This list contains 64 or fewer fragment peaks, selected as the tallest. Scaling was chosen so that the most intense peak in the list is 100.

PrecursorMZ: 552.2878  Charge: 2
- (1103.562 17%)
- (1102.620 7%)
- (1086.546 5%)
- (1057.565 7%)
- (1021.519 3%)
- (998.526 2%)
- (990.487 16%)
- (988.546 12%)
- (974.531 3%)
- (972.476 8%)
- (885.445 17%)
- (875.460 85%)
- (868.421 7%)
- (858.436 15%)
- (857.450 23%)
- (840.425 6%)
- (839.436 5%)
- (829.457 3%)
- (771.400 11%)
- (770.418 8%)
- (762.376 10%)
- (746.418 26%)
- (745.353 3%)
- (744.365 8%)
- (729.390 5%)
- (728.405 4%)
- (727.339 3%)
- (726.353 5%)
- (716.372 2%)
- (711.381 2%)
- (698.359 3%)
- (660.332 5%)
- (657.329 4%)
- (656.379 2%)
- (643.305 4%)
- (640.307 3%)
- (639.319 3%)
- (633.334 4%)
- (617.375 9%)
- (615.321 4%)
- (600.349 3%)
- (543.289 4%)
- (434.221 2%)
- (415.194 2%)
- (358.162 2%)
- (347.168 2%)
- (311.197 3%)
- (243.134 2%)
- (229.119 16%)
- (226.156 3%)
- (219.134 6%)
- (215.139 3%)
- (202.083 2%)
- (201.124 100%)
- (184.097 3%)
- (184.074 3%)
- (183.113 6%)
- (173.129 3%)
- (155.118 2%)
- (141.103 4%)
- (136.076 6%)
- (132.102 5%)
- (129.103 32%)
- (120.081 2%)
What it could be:
1. DLEERKNSL	0.99
PTMs: none; Error: -0.7 ppm; Share of listed intensity explained: 64%; Protein: Gem-associated protein 6 (GEMIN6, Q8WXD5); Position in protein: 98-106; Measured neutral mass: 1102.561 Da; Residues whose order the peaks leave open: none
Assigned peaks: 201.124 -> a2; 875.460 -> y7; 746.418 -> y6; 857.450 -> y7-H2O; 885.445 -> b7; 229.119 -> b2; 858.436 -> y7-NH3; 988.546 -> y8; 771.400 -> b6; 617.375 -> y5; 972.476 -> b8; 868.421 -> b7-NH3; 219.134 -> y2; 132.102 -> y1; 729.390 -> y6-NH3; 728.405 -> y6-H2O; 543.289 -> parent-H2O(2+); 643.305 -> b5; 600.349 -> y5-NH3; 184.074 -> internal NS-H2O; 215.139 -> internal LE-CO; 434.221 -> b7-H2O(2+); 358.162 -> b3; 202.083 -> internal NS; 243.134 -> internal LE; 415.194 -> internal EER

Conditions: The sample derives from Homo sapiens. Undigested sample; no protease applied. Mass spectrometer used: orbitrap.